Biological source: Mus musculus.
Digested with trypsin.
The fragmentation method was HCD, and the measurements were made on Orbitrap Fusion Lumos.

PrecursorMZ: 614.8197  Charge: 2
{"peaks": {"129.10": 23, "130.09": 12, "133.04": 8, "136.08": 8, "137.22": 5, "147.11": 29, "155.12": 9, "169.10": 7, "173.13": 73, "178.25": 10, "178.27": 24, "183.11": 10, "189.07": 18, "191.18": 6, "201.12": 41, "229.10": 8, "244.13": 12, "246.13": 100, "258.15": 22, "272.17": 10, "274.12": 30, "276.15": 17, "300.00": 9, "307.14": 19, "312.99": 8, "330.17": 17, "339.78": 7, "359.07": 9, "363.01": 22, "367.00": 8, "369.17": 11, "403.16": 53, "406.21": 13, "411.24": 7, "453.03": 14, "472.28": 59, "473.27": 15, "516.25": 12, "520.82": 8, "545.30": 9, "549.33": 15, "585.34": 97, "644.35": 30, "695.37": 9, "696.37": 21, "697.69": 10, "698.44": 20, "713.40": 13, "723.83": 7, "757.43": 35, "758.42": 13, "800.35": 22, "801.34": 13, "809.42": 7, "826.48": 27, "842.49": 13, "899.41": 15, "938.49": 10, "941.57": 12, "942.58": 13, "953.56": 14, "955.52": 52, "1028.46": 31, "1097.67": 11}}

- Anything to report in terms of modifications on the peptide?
  Yes, the peptide carries carbamidomethylation on C1.

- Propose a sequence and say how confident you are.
  C(cam)LELQPNNLK
ID confidence: high, 99%
Also possible: none

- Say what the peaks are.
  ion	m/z
y1-H2O	129.10
y1-NH3	130.09
a1	133.04
y1	147.11
a2	246.13
b2	274.12
b3	403.16
b4	516.25
y5	585.34
y6-NH3	696.37
y6	713.40
y7	826.48
y8-NH3	938.49
y8	955.52

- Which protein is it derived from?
  PEX5-related protein (Pex5l, Q8C437), residues 327 to 336.

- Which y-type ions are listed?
  y1, y5, y6, y7 and y8.

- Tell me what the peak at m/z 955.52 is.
  At m/z 955.52: y8, corresponding to the last 8 residues (ELQPNNLK), charge 1+.

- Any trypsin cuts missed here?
  Zero missed sites.